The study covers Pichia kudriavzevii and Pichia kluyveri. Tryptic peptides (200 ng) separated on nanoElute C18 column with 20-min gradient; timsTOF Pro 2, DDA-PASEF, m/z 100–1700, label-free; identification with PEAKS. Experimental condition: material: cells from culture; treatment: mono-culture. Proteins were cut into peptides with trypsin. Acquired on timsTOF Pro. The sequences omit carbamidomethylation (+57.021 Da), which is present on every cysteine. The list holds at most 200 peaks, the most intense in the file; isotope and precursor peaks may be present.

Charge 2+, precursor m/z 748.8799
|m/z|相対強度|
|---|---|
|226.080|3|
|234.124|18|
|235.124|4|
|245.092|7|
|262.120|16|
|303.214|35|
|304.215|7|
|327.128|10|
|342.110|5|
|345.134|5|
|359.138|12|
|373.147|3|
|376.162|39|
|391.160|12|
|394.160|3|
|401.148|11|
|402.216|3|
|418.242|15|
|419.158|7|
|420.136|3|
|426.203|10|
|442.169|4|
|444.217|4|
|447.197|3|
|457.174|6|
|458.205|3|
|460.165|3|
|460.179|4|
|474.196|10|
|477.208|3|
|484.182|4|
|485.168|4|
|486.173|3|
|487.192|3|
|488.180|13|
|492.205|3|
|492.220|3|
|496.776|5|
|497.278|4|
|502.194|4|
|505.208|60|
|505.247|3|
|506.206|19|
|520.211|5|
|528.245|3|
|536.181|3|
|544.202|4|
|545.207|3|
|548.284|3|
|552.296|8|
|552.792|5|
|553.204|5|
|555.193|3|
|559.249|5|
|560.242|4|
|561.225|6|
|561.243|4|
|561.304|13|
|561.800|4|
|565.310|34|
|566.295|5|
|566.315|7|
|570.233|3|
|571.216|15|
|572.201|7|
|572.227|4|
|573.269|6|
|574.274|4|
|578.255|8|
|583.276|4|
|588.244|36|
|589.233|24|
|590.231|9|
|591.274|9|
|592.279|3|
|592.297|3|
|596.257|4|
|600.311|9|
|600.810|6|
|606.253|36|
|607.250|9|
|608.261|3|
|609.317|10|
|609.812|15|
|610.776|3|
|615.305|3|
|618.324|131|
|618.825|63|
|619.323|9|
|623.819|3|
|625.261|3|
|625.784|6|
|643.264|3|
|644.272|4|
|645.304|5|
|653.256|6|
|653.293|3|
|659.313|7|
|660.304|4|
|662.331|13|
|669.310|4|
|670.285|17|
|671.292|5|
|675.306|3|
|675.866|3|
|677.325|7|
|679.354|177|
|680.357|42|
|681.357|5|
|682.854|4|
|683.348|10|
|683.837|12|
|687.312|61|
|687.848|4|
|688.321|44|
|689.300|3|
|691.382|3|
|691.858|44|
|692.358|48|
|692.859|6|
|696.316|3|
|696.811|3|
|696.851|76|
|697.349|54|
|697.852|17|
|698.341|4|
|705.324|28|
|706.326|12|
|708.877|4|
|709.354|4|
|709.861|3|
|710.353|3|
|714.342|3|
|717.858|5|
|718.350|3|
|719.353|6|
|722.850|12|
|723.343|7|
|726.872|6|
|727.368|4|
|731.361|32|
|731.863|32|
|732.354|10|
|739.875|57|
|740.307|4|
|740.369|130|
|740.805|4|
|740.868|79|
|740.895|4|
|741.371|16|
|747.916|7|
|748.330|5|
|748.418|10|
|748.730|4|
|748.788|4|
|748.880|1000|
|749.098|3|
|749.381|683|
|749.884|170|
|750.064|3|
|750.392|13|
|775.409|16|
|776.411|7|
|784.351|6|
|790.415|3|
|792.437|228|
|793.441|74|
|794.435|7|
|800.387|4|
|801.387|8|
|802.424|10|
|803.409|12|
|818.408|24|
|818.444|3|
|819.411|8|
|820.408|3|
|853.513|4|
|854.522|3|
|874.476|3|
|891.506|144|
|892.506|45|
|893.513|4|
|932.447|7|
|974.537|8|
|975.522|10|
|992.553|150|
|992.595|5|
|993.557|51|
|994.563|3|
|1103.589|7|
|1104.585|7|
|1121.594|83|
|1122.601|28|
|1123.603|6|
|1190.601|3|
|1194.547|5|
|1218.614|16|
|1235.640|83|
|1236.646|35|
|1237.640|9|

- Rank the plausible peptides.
  NFNETVINFDKR, probability 99%

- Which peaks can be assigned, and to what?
  303.214 y2 | 418.242 y3 | 565.310 y4 | 679.354 y5 | 792.437 y6 | 891.506 y7 | 992.553 y8 | 496.776 y8++ | 1121.594 y9 | 561.304 y9++ | 1235.640 y10 | 618.324 y10++ | 691.858 y11++ | 262.120 b2 | 376.162 b3 | 505.208 b4 | 606.253 b5 | 705.324 b6 | 818.408 b7 | 932.447 b8 | 1194.547 b10 | 548.284 y4-NH3 | 662.331 y5-NH3 | 775.409 y6-NH3 | 874.476 y7-NH3 | 974.537 y8-H2O | 975.522 y8-NH3 | 1103.589 y9-H2O | 552.296 y9-H2O++ | 1218.614 y10-NH3 | 609.317 y10-H2O++ | 609.812 y10-NH3++ | 682.854 y11-H2O++ | 683.348 y11-NH3++ | 245.092 b2-NH3 | 359.138 b3-NH3 | 487.192 b4-H2O | 488.180 b4-NH3 | 588.244 b5-H2O | 589.233 b5-NH3 | 687.312 b6-H2O | 801.387 b7-NH3 | 234.124 a2 | 477.208 a4 | 578.255 a5 | 677.325 a6 | 790.415 a7 | 739.875 prec-H2O++ | 740.369 prec-NH3++ | 748.880 prec++ | 391.160 FNE internal | 304.215 y2 M+1 | 497.278 y8++ M+1 | 506.206 b4 M+1 | 566.315 y4 M+1 | 590.231 b5-NH3 M+1 | 607.250 b5 M+1 | 618.825 y10++ M+1 | 619.323 y10++ M+2 | 680.357 y5 M+1 | 681.357 y5 M+2 | 688.321 b6-H2O M+1 | 692.358 y11++ M+1 | 692.859 y11++ M+2 | 706.326 b6 M+1 | 740.868 prec-NH3++ M+1 | 741.371 prec-NH3++ M+2 | 749.381 prec++ M+1 | 749.884 prec++ M+2 | 750.392 prec++ M+3 | 776.411 y6-NH3 M+1 | 793.441 y6 M+1 | 819.411 b7 M+1 | 820.408 b7 M+2 | 892.506 y7 M+1 | 893.513 y7 M+2 | 993.557 y8 M+1 | 994.563 y8 M+2 | 1104.585 y9-H2O M+1 | 1122.601 y9 M+1 | 1123.603 y9 M+2 | 1236.646 y10 M+1 | 1237.640 y10 M+2